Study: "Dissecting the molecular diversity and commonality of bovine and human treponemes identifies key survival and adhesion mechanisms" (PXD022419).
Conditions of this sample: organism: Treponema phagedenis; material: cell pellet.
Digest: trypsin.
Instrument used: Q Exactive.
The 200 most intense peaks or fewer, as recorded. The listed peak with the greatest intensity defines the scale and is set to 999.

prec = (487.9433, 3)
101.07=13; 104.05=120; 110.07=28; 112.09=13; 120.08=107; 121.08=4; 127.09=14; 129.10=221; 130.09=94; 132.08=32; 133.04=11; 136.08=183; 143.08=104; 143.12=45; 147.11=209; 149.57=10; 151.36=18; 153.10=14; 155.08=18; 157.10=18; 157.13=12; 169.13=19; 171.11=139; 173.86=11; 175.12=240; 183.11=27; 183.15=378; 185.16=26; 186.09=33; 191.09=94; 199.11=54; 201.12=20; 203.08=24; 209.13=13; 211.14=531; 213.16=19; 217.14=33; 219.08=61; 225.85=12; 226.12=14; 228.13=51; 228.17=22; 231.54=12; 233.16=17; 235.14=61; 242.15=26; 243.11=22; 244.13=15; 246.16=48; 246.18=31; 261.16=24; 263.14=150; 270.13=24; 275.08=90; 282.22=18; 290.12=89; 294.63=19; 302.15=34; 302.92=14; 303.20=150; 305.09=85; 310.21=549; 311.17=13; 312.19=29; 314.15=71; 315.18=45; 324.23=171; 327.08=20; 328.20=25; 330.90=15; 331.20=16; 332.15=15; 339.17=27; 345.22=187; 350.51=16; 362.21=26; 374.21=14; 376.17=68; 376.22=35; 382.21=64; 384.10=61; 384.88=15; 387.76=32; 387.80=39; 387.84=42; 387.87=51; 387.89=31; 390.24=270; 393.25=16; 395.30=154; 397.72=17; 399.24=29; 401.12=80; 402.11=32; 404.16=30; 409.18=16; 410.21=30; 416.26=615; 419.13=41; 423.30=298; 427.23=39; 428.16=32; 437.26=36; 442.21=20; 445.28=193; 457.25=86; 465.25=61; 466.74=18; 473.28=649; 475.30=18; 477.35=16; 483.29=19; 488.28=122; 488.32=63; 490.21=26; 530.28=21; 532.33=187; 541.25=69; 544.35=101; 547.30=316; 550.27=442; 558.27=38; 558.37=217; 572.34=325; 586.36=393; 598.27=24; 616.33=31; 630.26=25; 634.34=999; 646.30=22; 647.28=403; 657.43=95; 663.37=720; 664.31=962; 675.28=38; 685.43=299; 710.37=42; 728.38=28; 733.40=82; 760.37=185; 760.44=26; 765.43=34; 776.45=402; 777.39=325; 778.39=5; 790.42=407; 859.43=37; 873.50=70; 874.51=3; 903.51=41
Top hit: IPLVYVLNC[Carbamidomethyl]SGVK
Assignment confidence: 99%
Close rivals: n/a
Formula: C67H112N16O18S; Monoisotopic mass: 1460.8061 Da; Mass error: +1.3 ppm; Backbone bonds with an ion: 11 of 12; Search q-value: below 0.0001; Neutral mass: 1460.808 Da
Interpreted peaks:
129.10	y1-18
130.09	y1-17
133.04	C(cam) immonium
136.08	Y immonium
147.11	y1
183.15	a2
211.14	b2
226.12	internal SGV-18
228.17	y2-18
244.13	internal SGV
246.18	y2
303.20	y3
305.09	internal C[Carbamidomethyl]SG
310.21	internal PLV
324.23	b3
362.21	internal VYV
376.22	internal LVY
390.24	y4
395.30	a4
404.16	internal C[Carbamidomethyl]SGV
419.13	internal NC[Carbamidomethyl]SG
423.30	b4
473.28	internal PLVY
550.27	y5
558.37	a5
572.34	internal PLVYV
586.36	b5
646.30	y6-18
647.28	y6-17
657.43	a6
664.31	y6
685.43	b6
760.37	y7-17
777.39	y7
778.39	y7 isotope
859.43	y8-17
Another precursor seems to contribute: LGANAMLGVSMAVAR/3 at m/z 487.60, with b2 171.11, y1 175.12, b3 242.15, y2 246.16, y3 345.22, y4 416.26, b5 427.23, y5 547.30, b6 558.27, y6 634.34, b8 728.38, y7 733.40, y8 790.42, y9 903.51